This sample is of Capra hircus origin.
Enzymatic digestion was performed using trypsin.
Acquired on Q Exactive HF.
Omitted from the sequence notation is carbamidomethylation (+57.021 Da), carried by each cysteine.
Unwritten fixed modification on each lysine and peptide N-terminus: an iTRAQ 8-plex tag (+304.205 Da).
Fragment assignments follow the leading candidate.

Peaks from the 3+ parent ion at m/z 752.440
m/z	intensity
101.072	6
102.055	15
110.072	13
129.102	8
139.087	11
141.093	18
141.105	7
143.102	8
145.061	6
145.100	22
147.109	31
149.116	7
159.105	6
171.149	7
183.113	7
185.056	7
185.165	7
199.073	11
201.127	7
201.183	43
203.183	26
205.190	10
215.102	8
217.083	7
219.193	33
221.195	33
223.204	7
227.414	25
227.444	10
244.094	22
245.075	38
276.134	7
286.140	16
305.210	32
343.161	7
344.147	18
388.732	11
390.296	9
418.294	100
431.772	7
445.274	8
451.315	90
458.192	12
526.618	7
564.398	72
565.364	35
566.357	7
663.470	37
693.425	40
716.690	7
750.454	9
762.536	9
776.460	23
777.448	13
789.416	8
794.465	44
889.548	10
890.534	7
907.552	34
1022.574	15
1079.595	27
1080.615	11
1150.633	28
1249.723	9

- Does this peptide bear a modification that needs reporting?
  Yes, record deamidation on N6.

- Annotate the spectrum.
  {"101.07": "Imm-Q", "102.06": "Imm-E", "215.10": "internal-VD", "245.08": "internal-DE", "276.13": "internal-FQ", "286.14": "internal-LN[Deamidated]G", "305.21": "cleaved tag", "343.16": "internal-N[Deamidated]GAV", "390.30": "a1", "418.29": "b1", "451.32": "y1", "564.40": "y2", "565.36": "b2", "663.47": "y3", "693.43": "b3", "762.54": "y4", "776.46": "b4-H2O", "794.47": "b4", "889.55": "b5-H2O", "907.55": "b5", "1022.57": "b6", "1079.60": "b7", "1150.63": "b8"}

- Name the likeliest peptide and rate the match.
  1. IFQTLN[Deamidated]GAVDEVVLK (confidence 0.99)

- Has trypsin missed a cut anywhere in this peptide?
  It has none.

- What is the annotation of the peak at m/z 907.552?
  m/z 907.552 is due to b5, that is, the first 5 residues (IFQTL), charge 1+.